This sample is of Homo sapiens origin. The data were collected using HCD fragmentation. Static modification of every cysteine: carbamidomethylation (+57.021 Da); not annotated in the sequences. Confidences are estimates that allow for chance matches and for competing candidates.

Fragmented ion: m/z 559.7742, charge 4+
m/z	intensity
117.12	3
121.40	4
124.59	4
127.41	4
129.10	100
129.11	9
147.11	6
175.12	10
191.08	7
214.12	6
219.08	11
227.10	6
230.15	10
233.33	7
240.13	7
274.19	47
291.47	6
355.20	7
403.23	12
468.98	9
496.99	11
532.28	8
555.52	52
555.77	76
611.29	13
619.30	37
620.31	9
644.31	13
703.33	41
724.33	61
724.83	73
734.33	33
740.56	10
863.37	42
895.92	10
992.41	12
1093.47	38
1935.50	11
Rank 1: KSMVNTKPEKTEEDSEEVR, 99%
Modified residues: none | Formula: C91H154N26O37S | Error: -0.5 ppm | Protein's organism: Homo sapiens | Observed mass: 2235.068 Da
Fragment annotation: 175.12 -> y1, 191.08 -> internal SM-CO, 214.12 -> internal VN, 219.08 -> internal SM, 227.10 -> internal PE, 230.15 -> internal TK, 274.19 -> y2, 403.23 -> y3, 532.28 -> y4, 555.52 -> prec-NH3^4, 555.77 -> prec-NH3^4 iso1, 611.29 -> y10^2, 619.30 -> y5, 644.31 -> b6-NH3, 703.33 -> y18^3, 724.33 -> y12^2, 724.83 -> y12^2 iso1, 734.33 -> y6, 863.37 -> y7, 895.92 -> y15^2, 992.41 -> y8, 1093.47 -> y9